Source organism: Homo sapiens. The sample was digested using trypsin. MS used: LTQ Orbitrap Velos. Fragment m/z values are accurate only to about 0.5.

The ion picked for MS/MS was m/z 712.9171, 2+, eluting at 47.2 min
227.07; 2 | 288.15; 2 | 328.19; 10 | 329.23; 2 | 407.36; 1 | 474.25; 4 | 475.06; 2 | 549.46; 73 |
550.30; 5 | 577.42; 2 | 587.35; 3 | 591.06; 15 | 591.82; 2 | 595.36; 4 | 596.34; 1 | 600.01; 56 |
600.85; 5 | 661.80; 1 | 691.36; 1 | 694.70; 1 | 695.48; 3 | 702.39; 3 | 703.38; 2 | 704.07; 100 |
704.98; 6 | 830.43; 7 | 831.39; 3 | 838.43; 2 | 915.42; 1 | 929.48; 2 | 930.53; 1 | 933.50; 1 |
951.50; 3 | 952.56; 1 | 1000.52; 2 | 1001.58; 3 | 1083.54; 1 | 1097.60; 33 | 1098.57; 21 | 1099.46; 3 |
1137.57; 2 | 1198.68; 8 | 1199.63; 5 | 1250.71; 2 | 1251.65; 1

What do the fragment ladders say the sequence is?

The precursor at m/z 712.9171, charge 2+, has a neutral mass of 1423.820 Da.

We read the y series from the C-terminus, starting from water plus a proton (19.018):
y2 288.15: +269.13 = maybe L/I + R; order not shown
y3 474.25: +186.10 = W
y4 587.35: +113.10 = L/I
y5 702.39: +115.04 = D
y6 830.43: +128.04 = K/Q
y7 929.48: +99.05 = V
y8 1000.52: +71.04 = A
y9 1097.60: +97.08 = P
y10 1198.68: +101.08 = T
From: last y ion; to: whole peptide (MH+); difference: 226.15 = maybe E + P, or L/I + L/I; order not shown

b series, N-terminal end first, starting from the mass of a proton (1.007):
b2 227.07: +226.06 = maybe E + P, or L/I + L/I; order not shown
b3 328.19: +101.12 = T
b 595.36: +267.17 = an unassigned stretch
b 838.43: +243.07 = maybe D + K/Q, or E + N, or G + W, or R + S; order not shown
b 951.50: +113.07 = L/I
b 1137.57: +186.07 = W
b 1250.71: +113.14 = L/I
Subtracting water and the last b ion from MH+: 156.11 = R

What the steps support is <gap 226.06>TPAV(K/Q)DLWLR; they leave the rest open. Mass does not tell L from I, so L stands for either.

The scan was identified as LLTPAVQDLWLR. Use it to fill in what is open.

226.06 Da is LL, whose residues add up to 226.168.
Calculated mass 1423.819 Da; observed 1423.820 Da.

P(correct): 99%
Assigned peaks:
prec-18^2+: 704.07
y9^2+: 549.46
y10^2+: 600.01
y9: 1097.60
y9 isotope: 1098.57
y10-18^2+: 591.06
b3: 328.19
y10: 1198.68
y6: 830.43
y10 isotope: 1199.63
b6: 595.36
y3: 474.25
y6 isotope: 831.39
a7: 695.48
b9: 951.50
y4: 587.35
y5: 702.39
b2: 227.07
y7: 929.48
y8: 1000.52
b6-18: 577.42
b10: 1137.57
b11: 1250.71
y2: 288.15
y3 isotope: 475.06
b8: 838.43
b6 isotope: 596.34
y7 isotope: 930.53
b9 isotope: 952.56
b9-18: 933.50
b11 isotope: 1251.65